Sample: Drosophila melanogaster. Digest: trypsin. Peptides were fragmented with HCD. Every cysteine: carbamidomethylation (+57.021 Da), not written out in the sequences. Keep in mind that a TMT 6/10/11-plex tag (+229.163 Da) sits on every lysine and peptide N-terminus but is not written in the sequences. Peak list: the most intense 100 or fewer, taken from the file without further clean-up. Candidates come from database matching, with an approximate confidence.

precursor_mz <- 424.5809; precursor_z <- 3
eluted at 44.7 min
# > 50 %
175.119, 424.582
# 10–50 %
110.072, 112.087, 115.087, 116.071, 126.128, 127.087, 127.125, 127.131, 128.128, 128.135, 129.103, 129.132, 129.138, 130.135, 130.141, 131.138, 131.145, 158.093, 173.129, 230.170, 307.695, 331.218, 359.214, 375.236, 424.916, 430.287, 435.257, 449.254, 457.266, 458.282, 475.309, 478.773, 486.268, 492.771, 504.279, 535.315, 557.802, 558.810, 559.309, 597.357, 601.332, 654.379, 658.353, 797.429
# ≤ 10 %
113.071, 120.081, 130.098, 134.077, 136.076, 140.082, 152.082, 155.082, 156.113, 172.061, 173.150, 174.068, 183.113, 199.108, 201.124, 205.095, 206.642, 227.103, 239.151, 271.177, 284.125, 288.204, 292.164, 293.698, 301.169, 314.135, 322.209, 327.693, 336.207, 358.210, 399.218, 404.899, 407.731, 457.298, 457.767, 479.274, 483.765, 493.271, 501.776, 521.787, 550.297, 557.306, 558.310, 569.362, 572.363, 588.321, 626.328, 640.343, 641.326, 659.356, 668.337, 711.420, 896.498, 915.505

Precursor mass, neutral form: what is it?
Computed: 1270.721 Da. Method: (m/z − 1.00728) × 3.

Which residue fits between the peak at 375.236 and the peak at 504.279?
Spacing 129.043 -> glutamate (E), residue mass 129.043.

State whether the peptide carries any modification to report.
No, none to report.

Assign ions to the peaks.
175.119 y1; 288.204 y2; 375.236 y3; 504.279 y4; 601.332 y5; 301.169 y5(2+); 658.353 y6; 407.731 y7(2+); 457.266 y8(2+); 359.214 b1; 458.282 b2; 307.695 b3(2+); 336.207 b4(2+); 449.254 b6(2+); 492.771 b7(2+); 158.093 y1-NH3; 271.177 y2-NH3; 358.210 y3-NH3; 486.268 y4-H2O; 292.164 y5-H2O(2+); 640.343 y6-H2O; 641.326 y6-NH3; 797.429 y7-NH3; 399.218 y7-NH3(2+); 896.498 y8-NH3; 597.357 b3-NH3; 654.379 b4-NH3; 327.693 b4-NH3(2+); 483.765 b7-H2O(2+); 331.218 a1; 430.287 a2; 424.582 prec(3+); 127.087 int. GP-CO; 155.082 int. GP; 173.129 int. SI-CO; 183.113 int. SI-H2O; 199.108 int. PE-CO; 201.124 int. SI; 227.103 int. PE; 284.125 int. GPE; 314.135 int. PES; 112.087 immonium R-NH3; 230.170 whole tag; 126.128 tag reporter; 127.125 tag reporter; 127.131 tag reporter; 128.128 tag reporter; 128.135 tag reporter; 129.132 tag reporter; 129.138 tag reporter; 130.135 tag reporter; 130.141 tag reporter; 131.138 tag reporter; 131.145 tag reporter; 424.916 prec(3+) isotope; 457.767 y8(2+) isotope; 493.271 b7(2+) isotope; 659.356 y6 isotope

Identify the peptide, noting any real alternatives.
EVRGPESIR
Estimated confidence: almost certain

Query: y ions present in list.
y1, y2, y3, y4, y5, y6, y7 and y8.

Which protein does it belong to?
ATPase ASNA1 homolog (CG1598, Q7JWD3), residues 310 to 318.